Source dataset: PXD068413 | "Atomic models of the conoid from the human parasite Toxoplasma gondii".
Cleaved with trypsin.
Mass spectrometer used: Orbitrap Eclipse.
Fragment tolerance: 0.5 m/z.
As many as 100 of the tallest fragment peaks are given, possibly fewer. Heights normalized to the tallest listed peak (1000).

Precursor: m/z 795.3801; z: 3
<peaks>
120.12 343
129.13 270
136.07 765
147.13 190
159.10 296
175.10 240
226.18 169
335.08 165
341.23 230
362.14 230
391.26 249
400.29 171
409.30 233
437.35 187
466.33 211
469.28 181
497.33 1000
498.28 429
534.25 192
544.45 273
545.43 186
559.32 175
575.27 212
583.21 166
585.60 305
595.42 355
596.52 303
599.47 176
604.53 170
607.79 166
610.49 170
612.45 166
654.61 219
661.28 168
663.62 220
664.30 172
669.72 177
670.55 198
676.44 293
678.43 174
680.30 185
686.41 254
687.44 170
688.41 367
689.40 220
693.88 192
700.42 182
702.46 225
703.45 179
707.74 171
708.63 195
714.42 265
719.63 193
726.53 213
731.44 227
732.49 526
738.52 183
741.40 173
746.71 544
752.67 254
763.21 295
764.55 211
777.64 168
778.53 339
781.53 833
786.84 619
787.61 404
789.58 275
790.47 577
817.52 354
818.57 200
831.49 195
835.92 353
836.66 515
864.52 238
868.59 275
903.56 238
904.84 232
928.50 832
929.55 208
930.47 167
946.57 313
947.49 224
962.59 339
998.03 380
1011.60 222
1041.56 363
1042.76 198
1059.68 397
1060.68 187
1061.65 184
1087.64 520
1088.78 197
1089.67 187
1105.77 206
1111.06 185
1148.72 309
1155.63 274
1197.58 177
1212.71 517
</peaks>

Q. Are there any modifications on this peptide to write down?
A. Nope.

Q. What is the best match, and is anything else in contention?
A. FDQADHPSLWQLEEEQQRK
Confidence in the match: 0.99

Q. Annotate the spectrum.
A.
y1: 147.13
y5: 688.41
y6: 817.52
y7: 946.57
y8: 1059.68
y13++: 835.92
y18+++: 746.71
b3: 391.26
b6: 714.42
b9: 1011.60
b10: 1197.58
b10++: 599.47
b11++: 663.62
b17++: 1041.56
y4 or b5-H2O: 559.32
parent-H2O+++: 789.58
imm F: 120.12
imm W: 159.10
y6 M+1: 818.57
y7 M+1: 947.49
y8 M+1: 1060.68

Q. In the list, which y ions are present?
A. y1, y5, y6, y7, y8, y13 and y18.